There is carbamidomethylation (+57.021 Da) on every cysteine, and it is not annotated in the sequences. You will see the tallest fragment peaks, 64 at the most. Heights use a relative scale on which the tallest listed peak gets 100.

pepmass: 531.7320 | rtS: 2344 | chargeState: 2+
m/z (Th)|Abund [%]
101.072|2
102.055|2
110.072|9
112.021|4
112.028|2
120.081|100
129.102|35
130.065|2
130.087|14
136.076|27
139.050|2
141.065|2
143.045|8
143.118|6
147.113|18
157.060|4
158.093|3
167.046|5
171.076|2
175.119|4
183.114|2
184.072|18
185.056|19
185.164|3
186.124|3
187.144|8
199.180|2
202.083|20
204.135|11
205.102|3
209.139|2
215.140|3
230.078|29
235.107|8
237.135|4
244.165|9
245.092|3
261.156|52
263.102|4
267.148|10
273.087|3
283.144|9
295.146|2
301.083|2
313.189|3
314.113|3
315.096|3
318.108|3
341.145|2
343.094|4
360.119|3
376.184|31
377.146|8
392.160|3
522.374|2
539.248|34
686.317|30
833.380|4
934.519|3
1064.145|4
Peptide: NDFFYDGGK 99%
Chemical formula: C49H63N11O16
Monoisotopic mass: 1061.4454 Da
Precursor mass error: +3.8 ppm
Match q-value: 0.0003
Protein match: Endonuclease/exonuclease/phosphatase familyprotein (TPE_0469, S5ZSB1)
Position in protein: 75-83
Order not shown by the fragments: N1-D2
Peak identities:
y1 147.11
y2 204.14
y3 261.16
y4 376.18
y5 539.25
y6 686.32
y7 833.38
b2 230.08
b3 377.15
y1-18 129.10
y1-17 130.09
y2-18 186.12
b3-17 360.12
a2 202.08
int(DF-28) 235.11
int(DF) 263.10
int(FF-28) 267.15
int(FF) 295.15
F immonium 120.08
Y immonium 136.08

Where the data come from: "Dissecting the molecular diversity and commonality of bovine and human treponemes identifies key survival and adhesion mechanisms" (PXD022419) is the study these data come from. Sample conditions: organism: Treponema pedis; material: cell pellet. The digest was prepared with trypsin. Tandem mass spectra were obtained on Q Exactive.